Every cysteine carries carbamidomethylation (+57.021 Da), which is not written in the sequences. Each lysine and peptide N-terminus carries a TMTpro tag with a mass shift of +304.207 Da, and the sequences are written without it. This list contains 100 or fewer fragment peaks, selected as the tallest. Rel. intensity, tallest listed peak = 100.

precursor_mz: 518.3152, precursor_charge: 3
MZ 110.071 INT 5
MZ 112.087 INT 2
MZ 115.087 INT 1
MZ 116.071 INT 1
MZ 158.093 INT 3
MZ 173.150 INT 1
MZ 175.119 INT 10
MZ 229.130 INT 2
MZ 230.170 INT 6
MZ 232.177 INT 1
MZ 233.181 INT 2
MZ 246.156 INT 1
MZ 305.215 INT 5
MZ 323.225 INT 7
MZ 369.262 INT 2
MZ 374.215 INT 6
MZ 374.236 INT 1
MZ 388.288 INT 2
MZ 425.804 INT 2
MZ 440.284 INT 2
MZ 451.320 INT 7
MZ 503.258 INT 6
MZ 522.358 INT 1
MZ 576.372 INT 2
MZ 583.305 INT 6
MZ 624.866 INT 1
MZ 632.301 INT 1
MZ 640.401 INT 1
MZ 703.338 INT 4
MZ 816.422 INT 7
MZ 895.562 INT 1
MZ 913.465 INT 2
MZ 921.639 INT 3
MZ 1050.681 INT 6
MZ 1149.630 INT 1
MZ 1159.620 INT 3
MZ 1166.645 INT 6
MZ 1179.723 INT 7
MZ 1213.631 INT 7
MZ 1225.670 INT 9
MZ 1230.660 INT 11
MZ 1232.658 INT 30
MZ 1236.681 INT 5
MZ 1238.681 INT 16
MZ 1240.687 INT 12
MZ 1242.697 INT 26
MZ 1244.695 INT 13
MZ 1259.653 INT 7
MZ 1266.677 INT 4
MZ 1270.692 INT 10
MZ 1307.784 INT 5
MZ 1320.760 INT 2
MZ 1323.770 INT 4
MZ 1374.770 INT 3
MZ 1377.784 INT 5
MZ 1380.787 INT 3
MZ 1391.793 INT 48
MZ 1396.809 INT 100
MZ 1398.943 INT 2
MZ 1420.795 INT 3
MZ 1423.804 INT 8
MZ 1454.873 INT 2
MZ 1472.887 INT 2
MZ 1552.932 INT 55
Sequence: KLAEEQAR, 90%
Modifications: only the fixed ones
Cleavages seen: 7 of 7
From protein: H-caldesmon (Q99N97)
Peaks accounted for:
immonium R-NH3 112.09
y1-NH3+ 158.09
y1+ 175.12
y2-NH3+ 229.13
y2+ 246.16
whole tag 305.22
b1++ 369.26
y3+ 374.22
b2++ 425.80
y4+ 503.26
y5+ 632.30
y6+ 703.34
y7+ 816.42
b3+ 921.64
b4+ 1050.68
b5+ 1179.72
b6+ 1307.78
p+ 1552.93

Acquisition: The sample is from Rattus norvegicus. Conditions of this sample: material: hippocampus; time: young adult (8 weeks old at start); tmt mix: ethanol gavage and water gavage rats; fraction: 4. For digestion, trypsin was used. Data were collected on Q Exactive HF.